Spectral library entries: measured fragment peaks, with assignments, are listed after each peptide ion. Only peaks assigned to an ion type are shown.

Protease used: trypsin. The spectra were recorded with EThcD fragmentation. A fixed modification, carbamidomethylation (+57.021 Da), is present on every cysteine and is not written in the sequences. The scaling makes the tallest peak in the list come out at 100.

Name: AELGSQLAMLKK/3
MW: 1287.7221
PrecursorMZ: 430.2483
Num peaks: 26
173.092 9 a2
201.087 37 b2
259.189 11 z2
314.171 7 b3
372.273 13 z3
388.219 22 c4
424.245 8 p-H2O 3+
475.251 21 c5
488.287 25 y9 2+
503.314 7 z4
536.819 20 z10 2+
544.828 100 y10 2+
574.350 17 z5
601.340 27 z11 2+
603.309 9 c6
609.350 7 y11 2+
687.435 10 z6
716.394 16 c7
787.431 13 c8
815.493 22 z7
831.512 15 y7
902.525 19 z8
918.470 20 c9
1031.554 20 c10
1159.649 32 c11
1202.680 6 z11+H
Confidence in the match: 99%

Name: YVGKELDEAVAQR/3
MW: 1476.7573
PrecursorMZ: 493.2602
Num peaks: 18
263.139 51 b2
374.214 35 y3
465.281 72 c4
473.284 31 y4
503.248 31 b9 2+
528.301 47 z5
552.781 39 b10 2+
594.323 51 c5
608.320 98 y11 2+
649.843 25 z12 2+
657.344 50 z6
822.436 66 c7
885.452 38 z8
951.477 69 c8
1014.495 100 z9
1022.517 21 c9
1143.594 30 z10+H
1320.675 79 c12
Confidence in the match: 99%

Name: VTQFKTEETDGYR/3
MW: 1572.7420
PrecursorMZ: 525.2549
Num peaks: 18
493.276 68 c4
586.338 42 b5-H2O
595.258 49 z5
621.370 51 c5
687.318 39 y11 2+
722.418 86 c6
724.299 71 z6
817.415 100 b7-NH3
851.459 89 c7
853.339 86 z7
954.388 56 z8
980.498 38 c8
1081.547 98 c9
1082.479 53 z9
1083.490 61 z9+H
1229.551 45 z10
1253.584 49 c11
1416.654 85 c12
Confidence in the match: 99%

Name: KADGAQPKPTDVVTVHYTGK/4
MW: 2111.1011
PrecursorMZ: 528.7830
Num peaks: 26
217.166 23 c2
332.192 20 c3
389.214 24 c4
452.225 26 z4
460.251 52 c5
563.796 35 c11 2+
613.330 43 c12 2+
662.864 30 c13 2+
663.365 30 c13 2+ isotope
714.883 78 z13 2+
715.385 100 z13 2+ isotope
771.417 26 y14 2+
789.399 31 z7
827.439 50 z15 2+
827.941 74 z15 2+ isotope
831.453 31 c16 2+
831.952 57 c16 2+ isotope
862.959 22 z16 2+
888.467 22 z8
891.467 30 z17 2+
891.969 45 z17 2+ isotope
912.983 77 c17 2+
948.981 69 z18 2+
987.534 24 z9
992.016 63 c19 2+
1011.547 16 c10
Confidence in the match: 99%